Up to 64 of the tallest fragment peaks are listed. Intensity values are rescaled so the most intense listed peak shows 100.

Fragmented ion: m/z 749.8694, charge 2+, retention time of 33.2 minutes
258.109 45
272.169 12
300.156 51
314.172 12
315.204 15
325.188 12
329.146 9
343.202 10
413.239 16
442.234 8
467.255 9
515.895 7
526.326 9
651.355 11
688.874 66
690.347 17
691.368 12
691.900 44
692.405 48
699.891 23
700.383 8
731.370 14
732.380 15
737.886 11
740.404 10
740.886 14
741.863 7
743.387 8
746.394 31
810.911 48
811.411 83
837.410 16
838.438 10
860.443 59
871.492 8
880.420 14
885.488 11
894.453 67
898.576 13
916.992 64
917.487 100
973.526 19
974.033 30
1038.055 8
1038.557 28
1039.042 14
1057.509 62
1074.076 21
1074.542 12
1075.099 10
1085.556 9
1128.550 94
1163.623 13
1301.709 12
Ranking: {"ADAIAYGWEFVTR": "99%"}
Molecular formula: C70H99N17O20; Error: -0.7 ppm; Bonds covered: 6 of 12; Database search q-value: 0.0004; Protein match: Alanine--tRNA ligase (alaS, Q1D084); Position in protein: 107-119; Organism: Myxococcus xanthus; Neutral mass: 1497.724 Da; Residues the ladder does not order: A1-A3, E9-R13
Fragment annotation: 1128.55 (y9), 894.45 (y7), 1057.51 (y8), 300.16 (int DAI), 258.11 (b3), 837.41 (y6), 651.36 (y5), 442.23 (b5)

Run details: Organism of origin: Myxococcus xanthus DK 1622. The sample: strain: DK1622 background; material: cells. Digestion protease: trypsin. The measurements used Orbitrap Exploris 480 as the mass spectrometer and HCD for fragmentation.